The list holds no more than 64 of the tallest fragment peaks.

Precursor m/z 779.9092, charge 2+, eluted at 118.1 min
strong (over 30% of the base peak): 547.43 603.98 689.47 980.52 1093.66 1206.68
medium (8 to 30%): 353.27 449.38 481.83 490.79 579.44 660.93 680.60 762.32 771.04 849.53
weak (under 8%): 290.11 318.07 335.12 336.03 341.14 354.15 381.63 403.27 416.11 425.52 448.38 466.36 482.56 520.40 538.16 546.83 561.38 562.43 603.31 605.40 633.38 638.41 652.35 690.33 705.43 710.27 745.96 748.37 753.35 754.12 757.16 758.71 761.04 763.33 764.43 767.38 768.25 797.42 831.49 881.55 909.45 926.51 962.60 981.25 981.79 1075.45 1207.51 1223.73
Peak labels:
y3-H2O: 335.12
y3: 353.27
y3 13C: 354.15
y4-H2O: 448.38
y4-NH3: 449.38
y4: 466.36
y5-H2O: 561.38
y5-NH3: 562.43
y5: 579.44
a3: 605.40
b3: 633.38
y6: 710.27
b4: 762.32
b4 13C: 763.33
parent-H2O++: 771.04
b5-H2O: 831.49
b5: 849.53
y8: 926.51
b6: 980.52
b7: 1093.66
b8: 1206.68
b8 13C: 1207.51
Assignment: [TMTpro]-SQIESMLINGY
Estimated confidence: 99%
Theoretical neutral mass: 1557.8033 Da
Error: +0.3 ppm
Share of listed intensity explained: 46%
Bond coverage: 6 of 10
Species: Mus musculus
Neutral mass: 1557.804 Da
Peptide ends: one end was not made by the enzyme
Order taken from the database: S1-I3, N9-Y11

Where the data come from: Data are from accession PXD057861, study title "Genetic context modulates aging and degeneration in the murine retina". Sample: Mus musculus. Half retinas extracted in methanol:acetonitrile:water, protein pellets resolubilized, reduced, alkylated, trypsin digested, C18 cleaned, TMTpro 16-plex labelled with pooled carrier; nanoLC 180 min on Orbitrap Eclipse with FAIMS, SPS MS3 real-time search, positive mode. Conditions of this sample: material: retina; mixed conditions: nine mouse strains at 4, 12 and 18 months, both sexes, plus pooled carrier channel. The protease here was trypsin. Instrument: Orbitrap Eclipse (fragmentation by CID). The fragment scans are low resolution (about ±0.5 m/z).